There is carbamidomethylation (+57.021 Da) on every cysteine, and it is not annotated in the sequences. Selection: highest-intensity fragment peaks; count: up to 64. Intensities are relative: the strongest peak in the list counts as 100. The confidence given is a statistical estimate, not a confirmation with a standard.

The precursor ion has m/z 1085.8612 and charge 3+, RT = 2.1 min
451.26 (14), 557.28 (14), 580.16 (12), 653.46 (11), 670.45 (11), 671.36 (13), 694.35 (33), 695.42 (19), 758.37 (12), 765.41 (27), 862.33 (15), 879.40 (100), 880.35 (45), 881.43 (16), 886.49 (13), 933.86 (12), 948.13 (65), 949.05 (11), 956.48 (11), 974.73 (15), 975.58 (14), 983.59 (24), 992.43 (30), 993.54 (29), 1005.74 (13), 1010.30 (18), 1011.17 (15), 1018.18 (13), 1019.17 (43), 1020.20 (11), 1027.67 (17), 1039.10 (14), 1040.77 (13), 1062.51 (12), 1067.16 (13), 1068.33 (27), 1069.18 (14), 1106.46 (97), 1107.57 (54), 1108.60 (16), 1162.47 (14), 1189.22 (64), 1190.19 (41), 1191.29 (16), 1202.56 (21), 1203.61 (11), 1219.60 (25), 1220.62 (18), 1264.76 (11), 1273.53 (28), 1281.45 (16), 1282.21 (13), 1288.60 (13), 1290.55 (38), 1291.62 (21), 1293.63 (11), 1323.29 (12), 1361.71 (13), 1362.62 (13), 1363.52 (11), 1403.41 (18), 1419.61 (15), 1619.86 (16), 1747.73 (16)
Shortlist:
1. QLTDVLSEFEQEAEQFAALNINANEYLR - 99%
Modified residues: none
Chemical formula: C143H219N37O50
Calculated mass: 3254.5732 Da
Mass error: -3.5 ppm
Bonds covered: 15 of 27
Precursor neutral mass: 3254.562 Da
Order not fixed by the main ion series: Q1-V5, S7-E8, F9-E10, Q11-E12, A13-Q15, Y26-R28
Peak annotations: 451.26 [y3], 557.28 [b5], 580.16 [y4], 670.45 [b6], 694.35 [y5], 695.42 [y5 M+1], 765.41 [y6], 862.33 [y7-NH3], 879.40 [y7], 880.35 [y7 M+1], 886.49 [b8], 948.13 [b16^2], 983.59 [y17^2 or b17^2], 992.43 [y8], 1019.17 [b18^2], 1106.46 [y9], 1107.57 [y9 M+1], 1162.47 [b10], 1189.22 [b21^2], 1202.56 [y10-NH3], 1203.61 [y10-NH3 M+1], 1219.60 [y10], 1220.62 [y10 M+1], 1273.53 [b11-NH3 or y11-NH3], 1281.45 [b23^2], 1290.55 [b11 or y11], 1293.63 [y22^2], 1361.71 [y12], 1362.62 [y12 M+1], 1403.41 [b25^2], 1419.61 [b12], 1747.73 [b15]

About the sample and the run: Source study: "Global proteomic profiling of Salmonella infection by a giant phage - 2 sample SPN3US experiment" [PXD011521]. Digestion protease: trypsin. Spectra were acquired on LTQ Orbitrap Velos. Fragment m/z values are accurate only to about 0.5.